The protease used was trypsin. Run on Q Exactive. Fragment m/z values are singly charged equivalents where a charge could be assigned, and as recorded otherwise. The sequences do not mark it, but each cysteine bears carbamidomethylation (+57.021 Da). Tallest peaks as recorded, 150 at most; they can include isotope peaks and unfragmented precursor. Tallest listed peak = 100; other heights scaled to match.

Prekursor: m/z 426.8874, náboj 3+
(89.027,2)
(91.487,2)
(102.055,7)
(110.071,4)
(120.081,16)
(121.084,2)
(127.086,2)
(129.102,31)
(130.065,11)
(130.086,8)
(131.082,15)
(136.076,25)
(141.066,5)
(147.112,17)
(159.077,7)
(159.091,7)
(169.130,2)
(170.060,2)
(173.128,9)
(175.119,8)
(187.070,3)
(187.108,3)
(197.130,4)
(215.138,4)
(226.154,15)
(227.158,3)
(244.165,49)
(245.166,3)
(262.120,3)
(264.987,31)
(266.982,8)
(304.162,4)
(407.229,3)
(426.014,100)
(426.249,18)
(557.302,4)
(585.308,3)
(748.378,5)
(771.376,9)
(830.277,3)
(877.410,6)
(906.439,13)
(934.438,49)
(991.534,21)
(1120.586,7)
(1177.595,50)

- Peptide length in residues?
  Number of residues: 10.

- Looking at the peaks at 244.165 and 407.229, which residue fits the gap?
  It works out to 163.064, which fits tyrosine (Y) (residue mass 163.063).

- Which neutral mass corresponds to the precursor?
  Using (m/z − 1.00728) × 3, the mass is 1277.640 Da.

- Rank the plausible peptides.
  TGEIREWYPK (confidence 0.99)

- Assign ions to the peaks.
  147.112 y1; 244.165 y2; 407.229 y3; 991.534 y7; 1120.586 y8; 1177.595 y9; 159.077 b2; 557.302 b5; 129.102 y1-H2O; 130.086 y1-NH3; 226.154 y2-H2O; 141.066 b2-H2O; 131.082 a2; 187.070 internal-GE; 102.055 imm. E; 136.076 imm. Y; 159.091 imm. W; 227.158 y2-H2O isotope; 245.166 y2 isotope